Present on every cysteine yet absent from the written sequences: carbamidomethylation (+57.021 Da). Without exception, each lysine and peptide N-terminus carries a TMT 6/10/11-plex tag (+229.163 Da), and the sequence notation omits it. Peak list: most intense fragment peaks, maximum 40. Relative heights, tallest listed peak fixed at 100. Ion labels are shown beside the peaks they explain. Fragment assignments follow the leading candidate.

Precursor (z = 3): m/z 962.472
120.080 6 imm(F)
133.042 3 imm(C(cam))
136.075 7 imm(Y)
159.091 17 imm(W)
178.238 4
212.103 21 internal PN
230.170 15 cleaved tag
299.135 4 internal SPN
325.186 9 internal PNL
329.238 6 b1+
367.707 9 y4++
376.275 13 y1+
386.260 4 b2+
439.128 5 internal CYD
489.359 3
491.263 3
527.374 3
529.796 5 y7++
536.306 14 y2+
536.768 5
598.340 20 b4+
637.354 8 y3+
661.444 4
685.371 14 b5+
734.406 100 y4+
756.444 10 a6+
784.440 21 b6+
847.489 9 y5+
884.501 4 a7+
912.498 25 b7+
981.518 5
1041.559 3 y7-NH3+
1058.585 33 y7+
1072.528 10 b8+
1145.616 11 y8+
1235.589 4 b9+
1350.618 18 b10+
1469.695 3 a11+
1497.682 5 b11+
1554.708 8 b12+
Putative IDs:
#1 VGPDSVQCYDFGWSPNLPTCK	99%
Elemental formula: C123[13C]8H195N29[15N]2O38S2
Matched intensity: 94%
From protein: Sushi domain-containing protein (CFH, A0ABI7ZF47)
Protein positions: 603-623
Measured neutral mass: 2884.394 Da
Order not fixed by the main ion series: P3-D4, P15-N16

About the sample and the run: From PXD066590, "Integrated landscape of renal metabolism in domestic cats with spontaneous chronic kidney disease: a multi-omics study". organism=Felis catus. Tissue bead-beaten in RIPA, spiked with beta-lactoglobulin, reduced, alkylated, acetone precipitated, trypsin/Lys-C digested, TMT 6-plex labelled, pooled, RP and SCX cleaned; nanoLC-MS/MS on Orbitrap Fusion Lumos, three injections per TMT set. enzyme=trypsin. For these measurements the instrument was Orbitrap Fusion Lumos.